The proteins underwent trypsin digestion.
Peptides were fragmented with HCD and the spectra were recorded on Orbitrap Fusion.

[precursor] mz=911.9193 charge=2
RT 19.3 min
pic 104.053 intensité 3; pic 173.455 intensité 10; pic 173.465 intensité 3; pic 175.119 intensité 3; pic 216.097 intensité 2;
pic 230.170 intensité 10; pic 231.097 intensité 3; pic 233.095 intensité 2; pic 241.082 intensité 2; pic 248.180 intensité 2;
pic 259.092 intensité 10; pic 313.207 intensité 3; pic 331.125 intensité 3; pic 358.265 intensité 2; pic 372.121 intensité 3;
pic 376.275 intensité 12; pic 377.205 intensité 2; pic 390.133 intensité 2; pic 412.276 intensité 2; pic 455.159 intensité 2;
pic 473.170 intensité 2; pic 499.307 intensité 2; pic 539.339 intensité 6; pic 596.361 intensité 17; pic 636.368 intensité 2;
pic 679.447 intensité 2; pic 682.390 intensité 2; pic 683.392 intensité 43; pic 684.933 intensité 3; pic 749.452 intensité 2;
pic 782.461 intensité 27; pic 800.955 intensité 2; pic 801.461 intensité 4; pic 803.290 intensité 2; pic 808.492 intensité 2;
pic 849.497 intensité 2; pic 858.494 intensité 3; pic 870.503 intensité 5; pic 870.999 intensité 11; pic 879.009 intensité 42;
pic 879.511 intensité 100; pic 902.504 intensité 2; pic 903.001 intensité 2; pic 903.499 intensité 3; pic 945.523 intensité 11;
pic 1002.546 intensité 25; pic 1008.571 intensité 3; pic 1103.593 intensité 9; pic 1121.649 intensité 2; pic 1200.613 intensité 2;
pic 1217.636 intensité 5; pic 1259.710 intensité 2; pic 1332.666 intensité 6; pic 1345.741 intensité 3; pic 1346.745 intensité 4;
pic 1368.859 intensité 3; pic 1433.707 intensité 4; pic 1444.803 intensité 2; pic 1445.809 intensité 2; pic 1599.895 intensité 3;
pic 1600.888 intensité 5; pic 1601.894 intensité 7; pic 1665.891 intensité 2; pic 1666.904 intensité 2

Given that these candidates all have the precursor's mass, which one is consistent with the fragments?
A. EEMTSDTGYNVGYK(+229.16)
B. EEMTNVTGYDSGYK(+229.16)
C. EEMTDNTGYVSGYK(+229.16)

Candidate C. Matches (b and y ions) = 7 for A, 8 for B and 13 for C.

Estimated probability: 0.99
Ion assignments: 683.39 y(4) | 782.46 y(5) | 1002.55 y(7) | 596.36 y(3) | 376.28 y(1) | 945.52 y(6) | 259.09 b(2) | 230.17 cleaved tag | 1103.59 y(8) | 539.34 y(2) | 1332.67 y(10) | 1217.64 y(9) | 1433.71 y(11) | 231.10 a(2) | 104.05 immonium M | 372.12 b(3)-18 | 331.13 TDN internal | 358.27 y(1)-18 | 473.17 b(4)-18 | 233.10 MT internal | 390.13 b(3) | 216.10 NT internal | 241.08 b(2)-18 | 803.29 b(7)-18 | 1200.61 y(9)-17